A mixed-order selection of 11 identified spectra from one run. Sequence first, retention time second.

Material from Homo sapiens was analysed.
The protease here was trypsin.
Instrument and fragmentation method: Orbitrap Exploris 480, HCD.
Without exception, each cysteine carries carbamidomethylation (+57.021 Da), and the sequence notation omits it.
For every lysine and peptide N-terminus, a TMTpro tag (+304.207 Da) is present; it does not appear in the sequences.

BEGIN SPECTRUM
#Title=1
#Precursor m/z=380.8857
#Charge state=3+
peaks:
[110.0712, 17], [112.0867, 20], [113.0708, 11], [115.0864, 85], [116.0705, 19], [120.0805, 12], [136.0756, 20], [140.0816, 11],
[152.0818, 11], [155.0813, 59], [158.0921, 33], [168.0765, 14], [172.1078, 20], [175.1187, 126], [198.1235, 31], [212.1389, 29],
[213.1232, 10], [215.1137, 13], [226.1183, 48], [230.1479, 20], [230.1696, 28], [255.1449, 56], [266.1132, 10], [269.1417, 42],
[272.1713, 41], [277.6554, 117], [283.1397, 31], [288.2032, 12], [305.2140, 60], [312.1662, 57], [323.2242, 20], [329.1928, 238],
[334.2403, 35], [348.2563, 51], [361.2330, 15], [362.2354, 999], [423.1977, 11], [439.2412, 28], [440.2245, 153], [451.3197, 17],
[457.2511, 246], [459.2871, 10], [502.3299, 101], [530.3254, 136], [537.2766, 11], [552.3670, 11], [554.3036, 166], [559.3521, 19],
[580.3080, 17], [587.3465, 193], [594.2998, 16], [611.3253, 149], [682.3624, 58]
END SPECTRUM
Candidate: GPAGPQGPR
Certainty: confident, 99%
Peak identities:
362.2354  b1
457.2511  y4
329.1928  y3
587.3465  b4
554.3036  y5
440.2245  y4-NH3
611.3253  y6
530.3254  b3
175.1187  y1
277.6554  y5^2
502.3299  a3
305.2140  tag ion
155.0813  GP internal
682.3624  y7
312.1662  y3-NH3
255.1449  y2-NH3
226.1183  PQ internal
269.1417  y5-NH3^2
272.1713  y2
334.2403  a1
158.0921  y1-NH3
198.1235  PQ-CO internal
283.1397  GPQ internal
439.2412  y4-H2O
112.0867  imm. R-NH3
559.3521  a4
594.2998  y6-NH3
537.2766  y5-NH3
459.2871  b2
Eluted at 25.2 min

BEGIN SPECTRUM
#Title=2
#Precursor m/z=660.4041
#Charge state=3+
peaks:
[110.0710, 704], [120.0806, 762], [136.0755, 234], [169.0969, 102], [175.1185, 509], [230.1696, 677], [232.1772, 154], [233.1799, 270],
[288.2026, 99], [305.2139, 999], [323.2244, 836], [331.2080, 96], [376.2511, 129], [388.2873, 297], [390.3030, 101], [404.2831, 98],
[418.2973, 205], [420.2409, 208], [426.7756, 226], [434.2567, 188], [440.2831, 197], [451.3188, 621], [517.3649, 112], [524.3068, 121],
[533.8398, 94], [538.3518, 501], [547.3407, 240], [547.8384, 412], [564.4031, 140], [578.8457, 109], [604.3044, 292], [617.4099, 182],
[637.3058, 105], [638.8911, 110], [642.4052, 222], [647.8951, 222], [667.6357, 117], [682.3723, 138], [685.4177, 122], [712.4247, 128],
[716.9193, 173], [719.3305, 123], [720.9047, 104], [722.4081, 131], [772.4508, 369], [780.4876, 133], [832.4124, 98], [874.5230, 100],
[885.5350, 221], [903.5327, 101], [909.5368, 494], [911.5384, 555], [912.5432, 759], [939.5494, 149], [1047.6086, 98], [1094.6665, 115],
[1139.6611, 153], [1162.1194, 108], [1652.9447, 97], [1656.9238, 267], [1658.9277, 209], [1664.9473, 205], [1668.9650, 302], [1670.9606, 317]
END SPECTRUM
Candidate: DKLELSFSK
Certainty: confident, 99%
Peak identities:
305.2139  tag ion
120.0806  imm. F
451.3188  y1
538.3518  y2
547.8384  b4^2
772.4508  y4
426.7756  b2^2
647.8951  b6^2
885.5350  y5
420.2409  b1
780.4876  y8^2
712.4247  b7-H2O^2
685.4177  y3
1094.6665  b4
638.8911  b6-H2O^2
Eluted at 77.4 min

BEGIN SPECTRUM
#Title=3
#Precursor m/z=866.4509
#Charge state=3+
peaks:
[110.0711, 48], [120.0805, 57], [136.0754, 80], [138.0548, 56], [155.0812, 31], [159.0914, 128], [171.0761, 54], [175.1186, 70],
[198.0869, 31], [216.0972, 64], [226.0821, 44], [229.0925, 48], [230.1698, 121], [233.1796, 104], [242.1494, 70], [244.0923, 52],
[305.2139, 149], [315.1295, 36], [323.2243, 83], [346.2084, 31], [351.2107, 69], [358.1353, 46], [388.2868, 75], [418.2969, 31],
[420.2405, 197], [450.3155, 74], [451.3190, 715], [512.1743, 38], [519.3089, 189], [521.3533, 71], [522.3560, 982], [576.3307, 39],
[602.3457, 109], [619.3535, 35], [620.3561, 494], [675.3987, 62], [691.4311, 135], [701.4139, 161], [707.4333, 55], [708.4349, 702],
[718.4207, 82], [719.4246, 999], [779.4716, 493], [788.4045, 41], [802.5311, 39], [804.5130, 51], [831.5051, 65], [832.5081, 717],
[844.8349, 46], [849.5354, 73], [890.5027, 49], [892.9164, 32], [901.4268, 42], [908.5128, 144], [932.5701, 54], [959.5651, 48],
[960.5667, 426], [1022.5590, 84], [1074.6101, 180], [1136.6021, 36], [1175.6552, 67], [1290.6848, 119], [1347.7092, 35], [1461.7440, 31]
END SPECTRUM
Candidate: DVTVLQNTDGNNNEAWAK
Certainty: confident, 99%
Peak identities:
719.4246  b4
522.3560  y2
832.5081  b5
451.3190  y1
708.4349  y3
620.3561  b3
779.4716  y4
960.5667  b6
420.2405  b1
519.3089  b2
1074.6101  b7
701.4139  b4-H2O
305.2139  tag ion
908.5128  y5
691.4311  a4
159.0914  imm. W
1290.6848  b9
602.3457  b3-H2O
1022.5590  y6
242.1494  LQ internal
1175.6552  b8
216.0972  NT internal
932.5701  a6
244.0923  NE internal
804.5130  a5
890.5027  y5-H2O
229.0925  NN internal
358.1353  NNE internal
226.0821  NE-H2O internal
315.1295  NEA internal
1136.6021  y7
1347.7092  b10
346.2084  y3-NH3^2
198.0869  NT-H2O internal
1461.7440  b11
Eluted at 79.4 min

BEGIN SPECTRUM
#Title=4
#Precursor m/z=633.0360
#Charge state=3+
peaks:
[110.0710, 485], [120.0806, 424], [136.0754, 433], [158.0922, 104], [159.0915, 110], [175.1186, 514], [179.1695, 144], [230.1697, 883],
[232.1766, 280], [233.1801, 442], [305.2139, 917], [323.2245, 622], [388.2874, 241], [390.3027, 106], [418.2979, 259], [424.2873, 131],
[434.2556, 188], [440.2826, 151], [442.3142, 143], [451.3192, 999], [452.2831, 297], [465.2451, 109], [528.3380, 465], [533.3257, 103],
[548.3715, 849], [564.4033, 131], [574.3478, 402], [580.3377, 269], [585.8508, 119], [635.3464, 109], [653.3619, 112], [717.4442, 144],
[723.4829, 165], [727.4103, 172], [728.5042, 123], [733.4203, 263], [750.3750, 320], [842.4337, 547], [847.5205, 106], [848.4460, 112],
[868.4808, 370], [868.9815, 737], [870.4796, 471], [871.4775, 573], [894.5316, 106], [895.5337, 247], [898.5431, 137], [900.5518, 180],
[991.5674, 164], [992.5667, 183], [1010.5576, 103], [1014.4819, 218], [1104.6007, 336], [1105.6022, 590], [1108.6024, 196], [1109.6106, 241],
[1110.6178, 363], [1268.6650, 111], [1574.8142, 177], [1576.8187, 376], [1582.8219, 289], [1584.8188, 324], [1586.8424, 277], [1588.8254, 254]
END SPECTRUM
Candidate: FQFDGDKK
Certainty: confident, 99%
Peak identities:
451.3192  y1
305.2139  tag ion
842.4337  b4
528.3380  y4^2
120.0806  imm. F
452.2831  b1
580.3377  b2
1014.4819  b6
727.4103  b3
442.3142  y2^2
424.2873  a1
585.8508  y5^2
Eluted at 66.4 min

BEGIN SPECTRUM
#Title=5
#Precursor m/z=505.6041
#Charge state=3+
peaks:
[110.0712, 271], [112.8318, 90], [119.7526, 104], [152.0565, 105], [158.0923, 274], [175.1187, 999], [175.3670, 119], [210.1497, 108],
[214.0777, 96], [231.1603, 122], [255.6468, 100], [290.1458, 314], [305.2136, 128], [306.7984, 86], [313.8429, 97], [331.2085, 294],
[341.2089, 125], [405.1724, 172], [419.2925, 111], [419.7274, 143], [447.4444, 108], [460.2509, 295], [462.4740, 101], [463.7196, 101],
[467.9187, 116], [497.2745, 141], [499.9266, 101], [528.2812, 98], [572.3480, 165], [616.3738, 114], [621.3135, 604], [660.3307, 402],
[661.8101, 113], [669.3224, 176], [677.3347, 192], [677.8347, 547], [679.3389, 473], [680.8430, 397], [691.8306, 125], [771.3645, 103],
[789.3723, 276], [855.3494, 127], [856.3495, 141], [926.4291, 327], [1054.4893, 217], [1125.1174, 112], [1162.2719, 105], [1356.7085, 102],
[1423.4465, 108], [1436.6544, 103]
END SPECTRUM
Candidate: RQHEAEEGVR
Certainty: confident, 99%
Peak identities:
175.1187  y1
621.3135  b8^2
660.3307  y6
926.4291  y8
460.2509  y4
331.2085  y3
789.3723  y7
158.0923  y1-NH3
110.0712  imm. H
1054.4893  y9
572.3480  b2-NH3
419.7274  b4-NH3^2
305.2136  tag ion
231.1603  b1^2
771.3645  y7-H2O
499.9266  p-NH3^3
463.7196  y8^2
528.2812  b6^2
Eluted at 15.2 min

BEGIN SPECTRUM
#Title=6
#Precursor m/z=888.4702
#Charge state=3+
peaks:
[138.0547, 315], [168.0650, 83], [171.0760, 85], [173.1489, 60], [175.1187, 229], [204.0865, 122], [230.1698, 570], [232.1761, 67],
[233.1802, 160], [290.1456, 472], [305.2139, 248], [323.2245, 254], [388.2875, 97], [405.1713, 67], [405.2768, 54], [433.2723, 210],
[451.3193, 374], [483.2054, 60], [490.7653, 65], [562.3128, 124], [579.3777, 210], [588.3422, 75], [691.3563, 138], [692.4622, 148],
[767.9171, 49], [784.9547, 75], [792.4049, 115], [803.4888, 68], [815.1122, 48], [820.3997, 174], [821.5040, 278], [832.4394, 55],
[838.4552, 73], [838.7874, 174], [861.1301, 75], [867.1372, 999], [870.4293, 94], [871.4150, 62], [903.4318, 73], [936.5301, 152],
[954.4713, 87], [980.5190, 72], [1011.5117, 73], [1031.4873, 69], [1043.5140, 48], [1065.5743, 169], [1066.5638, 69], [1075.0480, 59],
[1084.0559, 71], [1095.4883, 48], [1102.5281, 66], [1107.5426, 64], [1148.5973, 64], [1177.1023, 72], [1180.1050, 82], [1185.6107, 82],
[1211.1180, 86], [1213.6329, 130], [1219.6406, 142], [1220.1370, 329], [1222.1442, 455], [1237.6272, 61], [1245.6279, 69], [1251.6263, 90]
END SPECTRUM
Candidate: QEEEM(ox)QAKEDELQK
Certainty: confident, 99%
Peak identities:
867.1372  p-CH4SO^3
451.3193  y1
821.5040  y4
305.2139  tag ion
433.2723  b1
579.3777  y2
820.3997  b4
1065.5743  y6
936.5301  y5
692.4622  y3
691.3563  b3
562.3128  b2
792.4049  a4
784.9547  y8^2
903.4318  b5-CH4SO
803.4888  y4-H2O
1102.5281  b7-CH4SO
405.2768  a1
1095.4883  b6
Eluted at 51.5 min

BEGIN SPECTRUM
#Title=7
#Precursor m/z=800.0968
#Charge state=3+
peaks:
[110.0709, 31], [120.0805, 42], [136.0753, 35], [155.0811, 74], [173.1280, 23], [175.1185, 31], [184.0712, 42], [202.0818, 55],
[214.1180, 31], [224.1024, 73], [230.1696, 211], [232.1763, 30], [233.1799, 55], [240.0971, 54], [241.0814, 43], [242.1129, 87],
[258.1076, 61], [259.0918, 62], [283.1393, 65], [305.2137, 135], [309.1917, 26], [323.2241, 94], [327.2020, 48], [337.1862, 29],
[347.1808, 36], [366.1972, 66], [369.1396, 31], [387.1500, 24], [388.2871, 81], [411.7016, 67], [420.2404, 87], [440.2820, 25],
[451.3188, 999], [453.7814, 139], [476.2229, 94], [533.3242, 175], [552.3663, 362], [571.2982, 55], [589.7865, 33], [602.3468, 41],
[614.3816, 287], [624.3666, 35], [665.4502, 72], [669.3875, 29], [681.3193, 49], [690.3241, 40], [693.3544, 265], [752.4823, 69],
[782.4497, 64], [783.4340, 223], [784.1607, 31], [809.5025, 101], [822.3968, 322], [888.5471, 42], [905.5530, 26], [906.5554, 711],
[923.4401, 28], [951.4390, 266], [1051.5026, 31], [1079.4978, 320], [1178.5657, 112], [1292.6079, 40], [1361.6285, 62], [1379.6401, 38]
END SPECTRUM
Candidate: DICEEQVNSLPGSITK
Certainty: confident, 99%
Peak identities:
451.3188  y1
906.5554  y6
552.3663  y2
822.3968  b4
1079.4978  b6
951.4390  b5
693.3544  b3
533.3242  b2
453.7814  y6^2
305.2137  tag ion
1178.5657  b7
809.5025  y5
242.1129  PGS internal
420.2404  b1
155.0811  PG internal
224.1024  PGS-H2O internal
665.4502  y3
752.4823  y4
1361.6285  b9-H2O
259.0918  EE internal
258.1076  EQ internal
202.0818  NS internal
240.0971  EQ-H2O internal
241.0814  EE-H2O internal
888.5471  y6-H2O
184.0712  NS-H2O internal
602.3468  y9-NH3^2
1292.6079  b8
1379.6401  b9
1051.5026  a6
369.1396  EEQ-H2O internal
214.1180  VN internal
923.4401  a5
387.1500  EEQ internal
Eluted at 80.1 min

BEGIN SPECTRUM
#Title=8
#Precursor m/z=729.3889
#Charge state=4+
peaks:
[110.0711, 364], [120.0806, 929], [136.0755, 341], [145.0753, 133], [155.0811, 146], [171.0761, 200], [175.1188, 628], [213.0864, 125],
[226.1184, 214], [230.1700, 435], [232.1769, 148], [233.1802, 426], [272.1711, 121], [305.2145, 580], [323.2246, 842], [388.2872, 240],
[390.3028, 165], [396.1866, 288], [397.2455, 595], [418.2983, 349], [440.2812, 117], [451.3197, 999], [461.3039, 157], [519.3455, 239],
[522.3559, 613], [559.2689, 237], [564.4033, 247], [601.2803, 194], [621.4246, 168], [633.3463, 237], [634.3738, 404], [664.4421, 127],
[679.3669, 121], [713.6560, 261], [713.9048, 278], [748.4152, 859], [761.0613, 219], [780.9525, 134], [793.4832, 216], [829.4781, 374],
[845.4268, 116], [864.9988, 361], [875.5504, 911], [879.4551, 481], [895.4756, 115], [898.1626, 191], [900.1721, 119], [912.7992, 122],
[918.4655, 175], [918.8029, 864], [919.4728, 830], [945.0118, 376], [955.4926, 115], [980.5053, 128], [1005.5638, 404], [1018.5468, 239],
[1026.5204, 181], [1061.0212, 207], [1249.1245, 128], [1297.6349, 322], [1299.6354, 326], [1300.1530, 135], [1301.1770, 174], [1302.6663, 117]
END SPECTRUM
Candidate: ITDNMFCAGYKPDEGKR
Certainty: confident, 99%
Peak identities:
120.0806  imm. F
748.4152  b4
175.1188  y1
397.2455  y4^2
305.2145  tag ion
879.4551  b5
1005.5638  y6
634.3738  b3
945.0118  y11^2
829.4781  y9^2
864.9988  y10^2
418.2983  b1
136.0755  imm. Y
519.3455  b2
1018.5468  y12^2
761.0613  y14^3
793.4832  y4
1026.5204  b6
390.3028  a1
1249.1245  y16^2
664.4421  y3
679.3669  y12^3
955.4926  b11^2
Eluted at 69.5 min

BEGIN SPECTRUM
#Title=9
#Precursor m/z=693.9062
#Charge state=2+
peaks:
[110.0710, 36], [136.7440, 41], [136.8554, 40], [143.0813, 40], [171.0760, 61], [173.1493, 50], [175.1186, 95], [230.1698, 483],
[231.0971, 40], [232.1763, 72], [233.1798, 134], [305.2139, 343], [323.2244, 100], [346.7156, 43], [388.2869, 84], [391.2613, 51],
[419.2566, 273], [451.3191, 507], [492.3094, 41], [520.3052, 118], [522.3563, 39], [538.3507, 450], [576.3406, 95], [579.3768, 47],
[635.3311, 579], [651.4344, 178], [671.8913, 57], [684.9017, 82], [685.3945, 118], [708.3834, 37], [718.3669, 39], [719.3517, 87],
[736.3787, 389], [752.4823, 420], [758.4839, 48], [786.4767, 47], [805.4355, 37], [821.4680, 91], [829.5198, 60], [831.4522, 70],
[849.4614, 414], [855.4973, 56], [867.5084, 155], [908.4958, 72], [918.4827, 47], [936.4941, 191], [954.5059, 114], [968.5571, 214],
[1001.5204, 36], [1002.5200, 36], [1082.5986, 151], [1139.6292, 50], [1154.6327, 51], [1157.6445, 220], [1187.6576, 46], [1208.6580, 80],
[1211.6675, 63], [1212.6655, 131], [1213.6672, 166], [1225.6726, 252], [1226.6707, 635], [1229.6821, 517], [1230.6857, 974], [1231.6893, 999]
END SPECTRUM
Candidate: NTDTLSK
Certainty: confident, 99%
Peak identities:
635.3311  b3
451.3191  y1
538.3507  y2
752.4823  y4
849.4614  b5
736.3787  b4
305.2139  tag ion
419.2566  b1
968.5571  y6
936.4941  b6
651.4344  y3
867.5084  y5
520.3052  b2
685.3945  p-NH3^2
821.4680  a5
719.3517  b4-NH3
684.9017  p-H2O^2
908.4958  a6
831.4522  b5-H2O
391.2613  a1
918.4827  b6-H2O
492.3094  a2
718.3669  b4-H2O
708.3834  a4
Eluted at 44.3 min

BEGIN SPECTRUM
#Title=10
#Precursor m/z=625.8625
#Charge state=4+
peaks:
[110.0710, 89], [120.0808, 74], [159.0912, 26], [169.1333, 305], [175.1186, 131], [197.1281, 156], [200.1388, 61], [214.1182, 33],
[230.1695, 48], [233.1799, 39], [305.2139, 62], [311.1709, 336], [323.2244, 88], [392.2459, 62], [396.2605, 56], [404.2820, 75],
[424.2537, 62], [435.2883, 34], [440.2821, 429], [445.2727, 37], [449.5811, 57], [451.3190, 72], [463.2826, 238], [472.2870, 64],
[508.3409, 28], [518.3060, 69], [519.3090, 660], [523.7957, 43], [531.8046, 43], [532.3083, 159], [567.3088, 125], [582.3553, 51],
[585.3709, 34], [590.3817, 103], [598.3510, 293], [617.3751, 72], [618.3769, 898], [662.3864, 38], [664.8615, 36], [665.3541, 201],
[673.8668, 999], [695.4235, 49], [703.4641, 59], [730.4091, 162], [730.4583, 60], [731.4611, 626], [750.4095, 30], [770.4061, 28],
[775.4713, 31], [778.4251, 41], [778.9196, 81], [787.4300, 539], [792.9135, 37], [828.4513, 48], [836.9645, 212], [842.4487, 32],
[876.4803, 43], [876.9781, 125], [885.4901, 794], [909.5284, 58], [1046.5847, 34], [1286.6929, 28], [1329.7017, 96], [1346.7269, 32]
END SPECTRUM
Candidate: VDVIPVNLPGEHGQRLPISR
Certainty: confident, 99%
Peak identities:
673.8668  y12^2
618.3769  b3
885.4901  y16^2
519.3090  b2
731.4611  b4
787.4300  y14^2
311.1709  PVN internal
169.1333  PV-CO internal
836.9645  y15^2
665.3541  y12-NH3^2
730.4091  y13^2
532.3083  y9^2
197.1281  PV internal
175.1186  y1
876.9781  y16-NH3^2
590.3817  a3
1329.7017  y12-NH3
110.0710  imm. H
778.9196  y14-NH3^2
404.2820  b1
472.2870  y4
305.2139  tag ion
424.2537  IPVN internal
703.4641  a4
909.5284  y8-NH3
449.5811  y12^3
828.4513  y15-NH3^2
876.4803  y16-H2O^2
523.7957  y9-NH3^2
778.4251  y14-H2O^2
664.8615  y12-H2O^2
585.3709  y5
1046.5847  y9-NH3
214.1182  VN internal
1346.7269  y12
Eluted at 80.1 min

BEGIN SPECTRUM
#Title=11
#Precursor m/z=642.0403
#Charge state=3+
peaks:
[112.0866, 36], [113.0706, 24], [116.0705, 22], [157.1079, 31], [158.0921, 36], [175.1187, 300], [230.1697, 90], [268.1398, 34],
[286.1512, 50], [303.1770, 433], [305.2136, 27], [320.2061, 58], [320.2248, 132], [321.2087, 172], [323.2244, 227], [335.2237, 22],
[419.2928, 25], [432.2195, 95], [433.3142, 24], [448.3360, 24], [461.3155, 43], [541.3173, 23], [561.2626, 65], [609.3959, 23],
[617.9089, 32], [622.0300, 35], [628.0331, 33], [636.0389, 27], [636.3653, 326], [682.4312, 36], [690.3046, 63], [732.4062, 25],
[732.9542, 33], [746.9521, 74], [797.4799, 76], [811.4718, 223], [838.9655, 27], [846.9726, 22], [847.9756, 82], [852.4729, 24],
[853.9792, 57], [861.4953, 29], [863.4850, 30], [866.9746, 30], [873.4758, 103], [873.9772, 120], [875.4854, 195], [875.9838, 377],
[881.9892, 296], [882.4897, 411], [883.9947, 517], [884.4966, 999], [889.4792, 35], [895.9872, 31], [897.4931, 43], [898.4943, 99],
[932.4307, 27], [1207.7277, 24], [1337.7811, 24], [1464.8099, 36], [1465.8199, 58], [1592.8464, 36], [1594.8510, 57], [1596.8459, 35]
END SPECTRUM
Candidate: RKVLEEEEQR
Certainty: confident, 99%
Peak identities:
303.1770  y2
636.3653  p-NH3^3
175.1187  y1
811.4718  b8^2
432.2195  y3
746.9521  b7^2
561.2626  y4
690.3046  y5
286.1512  y2-NH3
461.3155  b1
158.0921  y1-NH3
112.0866  imm. R-NH3
682.4312  b6^2
617.9089  b5^2
157.1079  y1-H2O
636.0389  p-H2O^3
305.2136  tag ion
932.4307  y7
732.4062  y9^2
609.3959  b5-NH3^2
Eluted at 32.2 min